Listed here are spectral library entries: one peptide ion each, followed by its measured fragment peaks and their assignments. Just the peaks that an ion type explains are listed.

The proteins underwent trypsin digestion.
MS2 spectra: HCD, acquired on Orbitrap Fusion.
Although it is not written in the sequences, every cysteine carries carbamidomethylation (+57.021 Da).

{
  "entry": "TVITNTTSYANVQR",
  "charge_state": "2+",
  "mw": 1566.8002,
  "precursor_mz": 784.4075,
  "mass_to_charge": [136.08, 173.13, 175.12, 201.12, 303.18, 314.21, 516.29, 587.32, 750.39, 837.42, 938.46, 1039.51, 1153.55, 1237.58, 1254.60, 1367.69],
  "y": [54.7, 96.2, 47.3, 100.0, 10.9, 14.1, 11.1, 28.3, 19.2, 40.2, 46.7, 31.4, 28.8, 12.6, 42.9, 11.8],
  "label": ["Y immonium", "a2", "y1", "b2", "y2", "b3", "y4", "y5", "y6", "y7", "y8", "y9", "y10", "y11-NH3", "y11", "y12"]
}
Chance of being right: 0.99

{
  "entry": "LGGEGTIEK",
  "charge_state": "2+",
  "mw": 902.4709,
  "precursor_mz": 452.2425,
  "mass_to_charge": [129.10, 130.09, 143.12, 147.11, 159.08, 171.11, 187.07, 187.14, 215.14, 228.13, 244.09, 258.15, 276.16, 389.24, 487.25, 490.29, 497.24, 515.25, 547.31, 659.33, 676.35, 733.37, 772.38, 790.39],
  "y": [24.4, 5.4, 9.6, 11.0, 1.8, 18.1, 2.8, 1.9, 2.0, 4.3, 3.8, 5.2, 8.9, 5.5, 2.0, 2.0, 6.5, 2.5, 11.3, 9.9, 3.1, 25.3, 4.8, 100.0],
  "label": ["y1-H2O", "y1-NH3", "a2", "y1", "int. GT", "b2", "int. GE", "int. TI-CO", "int. TI", "b3", "int. GGE", "y2-H2O", "y2", "y3", "a6", "y4", "b6-H2O", "b6", "y5", "y6-NH3", "y6", "y7", "y8-H2O", "y8"]
}
Chance of being right: 0.99

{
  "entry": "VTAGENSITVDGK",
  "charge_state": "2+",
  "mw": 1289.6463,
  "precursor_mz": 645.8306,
  "mass_to_charge": [129.07, 129.10, 130.09, 145.10, 147.11, 173.09, 173.13, 183.11, 186.12, 187.07, 187.14, 197.13, 201.12, 204.13, 215.14, 230.11, 240.10, 244.09, 254.15, 258.11, 319.16, 329.18, 418.23, 519.28, 632.36, 719.39, 833.43, 962.47, 1019.50, 1073.51, 1090.53, 1191.58],
  "y": [9.3, 44.5, 9.4, 23.0, 22.1, 20.9, 85.7, 59.9, 8.6, 11.4, 8.7, 8.4, 71.1, 32.1, 13.5, 12.3, 8.1, 10.8, 30.5, 14.4, 44.9, 11.0, 20.5, 52.1, 17.2, 21.1, 38.9, 21.1, 73.8, 10.1, 100.0, 16.9],
  "label": ["int. AG", "y1-H2O", "y1-NH3", "int. TA-CO", "y1", "int. TA", "a2", "b2-H2O", "y2-H2O", "int. GE", "int. IT-CO", "int. IT-H2O", "b2", "y2", "int. IT", "int. TAG", "int. AGE-H2O", "int. EN", "b3-H2O", "int. AGE", "y3", "b4", "y4", "y5", "y6", "y7", "y8", "y9", "y10", "y11-NH3", "y11", "y12"]
}
Chance of being right: 0.99